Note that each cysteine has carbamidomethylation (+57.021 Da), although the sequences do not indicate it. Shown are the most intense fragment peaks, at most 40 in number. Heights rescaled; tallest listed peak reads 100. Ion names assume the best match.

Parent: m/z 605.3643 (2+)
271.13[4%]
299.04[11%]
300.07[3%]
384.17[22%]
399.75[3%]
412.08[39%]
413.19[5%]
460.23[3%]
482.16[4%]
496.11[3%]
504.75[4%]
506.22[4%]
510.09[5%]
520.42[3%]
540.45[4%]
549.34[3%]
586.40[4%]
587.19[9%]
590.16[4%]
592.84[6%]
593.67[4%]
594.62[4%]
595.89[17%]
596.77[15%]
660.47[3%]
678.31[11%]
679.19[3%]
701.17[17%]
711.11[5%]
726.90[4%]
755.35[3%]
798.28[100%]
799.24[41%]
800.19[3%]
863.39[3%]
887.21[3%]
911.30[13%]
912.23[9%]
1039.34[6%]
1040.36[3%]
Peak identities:
a4	271.13
b4	299.04
a5	384.17
y7(2+)	399.75
b5	412.08
b5 M+1	413.19
y4	460.23
parent-18(2+)	595.89
y6	701.17
y7	798.28
y7 M+1	799.24
b9	863.39
y8	911.30
y8 M+1	912.23
y10	1039.34
y10 M+1	1040.36
First choice: GIGAIPLQIAEK - high
Modified residues: none
Chemical formula: C55H96N14O16
Monoisotopic mass: 1208.7129 Da
From protein: Amine oxidase domain-containing protein (KP509_30G068700, A0A8T2R5S4)
Neutral mass: 1208.714 Da

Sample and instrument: Species: Ceratopteris richardii. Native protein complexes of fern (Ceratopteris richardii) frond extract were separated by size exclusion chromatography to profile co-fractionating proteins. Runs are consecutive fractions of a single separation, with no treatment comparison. The sample: run type: fraction series; material: frond extract; extract: native extract, size exclusion chromatography. Digestion: trypsin. MS instrument: Orbitrap Fusion. Fragment tolerance: 0.5 m/z.